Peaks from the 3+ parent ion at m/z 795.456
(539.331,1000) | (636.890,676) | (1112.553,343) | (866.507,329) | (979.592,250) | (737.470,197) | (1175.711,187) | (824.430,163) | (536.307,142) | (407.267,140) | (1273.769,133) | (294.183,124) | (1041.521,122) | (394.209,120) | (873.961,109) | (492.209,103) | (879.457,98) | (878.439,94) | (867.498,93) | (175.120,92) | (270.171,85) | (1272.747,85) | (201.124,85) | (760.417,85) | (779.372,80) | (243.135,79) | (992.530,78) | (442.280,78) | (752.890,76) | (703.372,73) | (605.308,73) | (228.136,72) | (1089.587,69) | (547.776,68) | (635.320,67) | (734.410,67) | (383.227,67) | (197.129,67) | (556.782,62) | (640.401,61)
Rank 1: DKEGPSSIVQAPPVLEVVPPLGR - 90%
Molecular formula: C107H178N28O33; Theoretical neutral mass: 2383.3111 Da; Share of listed intensity explained: 80%; Cleavages seen: 10 of 22; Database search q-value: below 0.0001; Protein: Cdc42 effector protein 4 (Cdc42ep4, Q9JM96); Location: 234-256; Organism: Mus musculus; Neutral mass: 2383.346 Da
Matched peaks: 539.331 y(5) | 636.890 y(12)++ | 1112.553 b(11) | 866.507 y(8) | 979.592 y(9) | 737.470 y(7) | 1175.711 y(11) | 824.430 b(16)++ | 536.307 int. PPVLE | 407.267 int. PPVL | 294.183 int. PPV | 1041.521 b(10) | 394.209 int. QAPP | 873.961 b(17)++ | 175.120 y(1) | 270.171 y(5)++ | 1272.747 y(12) | 201.124 int. SI | 243.135 int. LE | 442.280 y(4) | 703.372 b(14)++ | 605.308 b(12)++ | 228.136 int. VQ | 547.776 b(11)-H2O++ | 197.129 int. PV | 556.782 b(11)++

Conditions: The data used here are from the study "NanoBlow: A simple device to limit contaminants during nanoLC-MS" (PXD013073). The sample is from Mus musculus. Whole mouse brain lysed in SDC, reduced/alkylated, trypsin digested, HLB-SPE cleanup; Easy-nLC 1000 with 7 cm C18-AQ column, 12 or 120 min gradients, Q Exactive positive mode, top-15 DDA HCD. Conditions of this sample: material: brain tryptic digest; dose: 100 ng peptide injected. enzyme=trypsin. Mass spectrometer Q Exactive, fragmentation HCD.